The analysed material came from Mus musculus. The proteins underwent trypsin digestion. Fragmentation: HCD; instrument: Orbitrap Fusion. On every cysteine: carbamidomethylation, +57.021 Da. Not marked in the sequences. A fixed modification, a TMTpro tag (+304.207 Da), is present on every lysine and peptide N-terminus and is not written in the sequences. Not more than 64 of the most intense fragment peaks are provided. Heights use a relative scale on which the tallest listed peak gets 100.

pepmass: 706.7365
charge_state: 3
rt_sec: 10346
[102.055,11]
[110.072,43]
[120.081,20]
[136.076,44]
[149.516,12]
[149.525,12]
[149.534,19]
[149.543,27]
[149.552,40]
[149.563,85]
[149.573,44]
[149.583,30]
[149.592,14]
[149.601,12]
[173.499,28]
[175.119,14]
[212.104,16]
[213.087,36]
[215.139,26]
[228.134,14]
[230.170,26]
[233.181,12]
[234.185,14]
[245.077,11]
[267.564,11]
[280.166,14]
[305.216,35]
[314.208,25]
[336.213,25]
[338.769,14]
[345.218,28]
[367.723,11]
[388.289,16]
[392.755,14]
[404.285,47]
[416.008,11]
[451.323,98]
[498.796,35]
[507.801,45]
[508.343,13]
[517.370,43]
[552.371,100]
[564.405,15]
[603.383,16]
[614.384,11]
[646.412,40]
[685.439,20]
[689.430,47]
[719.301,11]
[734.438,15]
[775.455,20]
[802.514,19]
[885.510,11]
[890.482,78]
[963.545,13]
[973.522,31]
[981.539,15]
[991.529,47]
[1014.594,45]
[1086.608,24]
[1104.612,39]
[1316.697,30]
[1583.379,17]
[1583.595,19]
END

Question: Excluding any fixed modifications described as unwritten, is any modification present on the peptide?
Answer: Yes. The peptide carries the following: deamidation on Q3.

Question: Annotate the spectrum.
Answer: 451.323 -> y1 +K, 552.371 -> y2 +T, 689.430 -> y3 +H, 345.218 -> y3^2, 802.514 -> y4 +L, 1014.594 -> y6 +PD, 507.801 -> y6^2, 404.285 -> b1 +V, 517.370 -> b2 +L, 646.412 -> b3 +Q(deam), 775.455 -> b4 +E, 890.482 -> b5 +D, 991.529 -> b6 +T, 1104.612 -> b7 +L, 1316.697 -> b9 +PD, 336.213 -> y3-H2O^2, 392.755 -> y4-H2O^2, 498.796 -> y6-H2O^2, 973.522 -> b6-H2O, 1086.608 -> b7-H2O, 213.087 -> int PD, 215.139 -> int TL, 245.077 -> int ED, 102.055 -> Imm-E, 110.072 -> Imm-H, 305.216 -> tag ion

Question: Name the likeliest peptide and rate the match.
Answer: {"VLQ(deam)EDTLPDLHTK": "99%"}

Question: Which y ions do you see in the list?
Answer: y1, y2, y3, y4 and y6.